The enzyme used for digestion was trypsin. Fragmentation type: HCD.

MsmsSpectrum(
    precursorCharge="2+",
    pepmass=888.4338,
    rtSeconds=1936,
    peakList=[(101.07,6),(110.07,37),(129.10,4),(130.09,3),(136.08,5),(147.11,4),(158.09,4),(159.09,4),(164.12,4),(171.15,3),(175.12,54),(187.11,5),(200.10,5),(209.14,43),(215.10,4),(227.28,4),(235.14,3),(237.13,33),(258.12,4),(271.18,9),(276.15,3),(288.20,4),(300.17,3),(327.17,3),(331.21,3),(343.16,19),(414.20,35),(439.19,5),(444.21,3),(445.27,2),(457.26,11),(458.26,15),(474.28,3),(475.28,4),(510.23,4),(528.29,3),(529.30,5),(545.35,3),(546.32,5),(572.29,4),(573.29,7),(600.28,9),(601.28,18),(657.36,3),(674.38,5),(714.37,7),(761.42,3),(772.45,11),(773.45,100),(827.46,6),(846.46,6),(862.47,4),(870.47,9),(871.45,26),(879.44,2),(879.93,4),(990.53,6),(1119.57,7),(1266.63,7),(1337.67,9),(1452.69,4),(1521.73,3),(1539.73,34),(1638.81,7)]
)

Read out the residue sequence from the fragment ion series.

Neutral precursor mass: 1774.853 Da, from m/z 888.4338 at charge 2+.

y series, read from the C-terminus, beginning at water plus a proton (19.018):
y1 175.12: +156.10 = R
y? 331.21: +156.09 = a gap consistent with R, or G + V
y? 545.35: +214.14 = a gap consistent with L/I + T
y? 674.38: +129.03 = E
y? 761.42: +87.04 = S
y? 862.47: +101.05 = T
y? 990.53: +128.06 = Q
y? 1119.57: +129.04 = E
y? 1266.63: +147.06 = F
y? 1337.67: +71.04 = A
y? 1452.69: +115.02 = D
y? 1539.73: +87.04 = S
y? 1638.81: +99.08 = V
The gap from the last y ion to the whole peptide (MH+) is 137.05, which corresponds to H

b ladder as read from the N-terminus, with a proton (1.007) as the base:
b2 237.13: +236.12 = a gap consistent with H + V
b4 439.19: +202.06 = a gap consistent with A + M, or C + V, or D + S
b5 510.23: +71.04 = A

Reading, N- to C-terminus: HVSDAFEQTSE[214.14 Da][156.09 Da]R (unresolved stretches are given as masses).

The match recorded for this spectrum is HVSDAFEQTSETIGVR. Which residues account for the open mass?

Gap 214.14 -> TI (214.132)
Gap 156.09 -> GV (156.090)
The peptide's calculated mass is 1774.849 Da.

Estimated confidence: firm, 99%
Matched peaks:
| m/z | ion |
|---|---|
| 175.12 | y1 |
| 209.14 | a2 |
| 110.07 | immonium H |
| 1539.73 | y14 |
| 237.13 | b2 |
| 1337.67 | y12 |
| 1266.63 | y11 |
| 1638.81 | y15 |
| 1119.57 | y10 |
| 101.07 | immonium Q |
| 990.53 | y9 |
| 674.38 | y6 |
| 187.11 | int(VS) |
| 439.19 | b4 |
| 862.47 | y8 |
| 510.23 | b5 |
| 1452.69 | y13 |
| 879.93 | precursor-NH3++ |
| 158.09 | y1-NH3 |
| 657.36 | y6-NH3 |
| 1521.73 | y14-H2O |
| 331.21 | y3 |
| 761.42 | y7 |
| 545.35 | y5 |